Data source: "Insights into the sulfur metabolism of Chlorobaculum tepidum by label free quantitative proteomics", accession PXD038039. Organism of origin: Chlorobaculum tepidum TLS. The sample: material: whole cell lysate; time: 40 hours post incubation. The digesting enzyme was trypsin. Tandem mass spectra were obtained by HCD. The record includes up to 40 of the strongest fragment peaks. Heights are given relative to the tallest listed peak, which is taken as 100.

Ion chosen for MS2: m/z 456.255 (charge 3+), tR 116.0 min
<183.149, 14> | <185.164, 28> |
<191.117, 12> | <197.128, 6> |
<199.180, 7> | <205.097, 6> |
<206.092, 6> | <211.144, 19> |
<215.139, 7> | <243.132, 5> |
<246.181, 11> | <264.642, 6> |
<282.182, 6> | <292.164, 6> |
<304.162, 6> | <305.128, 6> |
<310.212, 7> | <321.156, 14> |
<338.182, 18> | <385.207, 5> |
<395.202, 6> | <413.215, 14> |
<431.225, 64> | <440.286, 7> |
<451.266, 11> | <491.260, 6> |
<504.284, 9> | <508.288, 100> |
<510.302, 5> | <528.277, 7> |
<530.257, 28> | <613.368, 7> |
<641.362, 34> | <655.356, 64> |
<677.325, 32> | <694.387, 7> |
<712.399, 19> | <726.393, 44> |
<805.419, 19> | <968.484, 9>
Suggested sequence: KSASGPLAFGLYR
P(correct): 0.99
Mods: none
Calculated monoisotopic mass: 1365.7405 Da
Explained intensity: 67%
Cleavages seen: 7 of 12
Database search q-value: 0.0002
Protein match: DUF3298 domain-containing protein (CT1080, Q8KDH0)
Protein positions: 24-36
Precursor neutral mass: 1365.743 Da
Cleavage: one end was not made by the enzyme
Order not fixed by the main ion series: K1-G5, Y12-R13
Peak assignments: 338.182 is y2; 451.266 is y3; 508.288 is y4; 655.356 is y5; 726.393 is y6; 431.225 is b5; 528.277 is b6; 264.642 is b6++; 641.362 is b7; 712.399 is b8; 321.156 is y2-NH3; 491.260 is y4-NH3; 413.215 is b5-H2O; 694.387 is b8-H2O; 613.368 is a7; 183.149 is int PL-CO; 205.097 is int FG; 211.144 is int PL; 282.182 is int PLA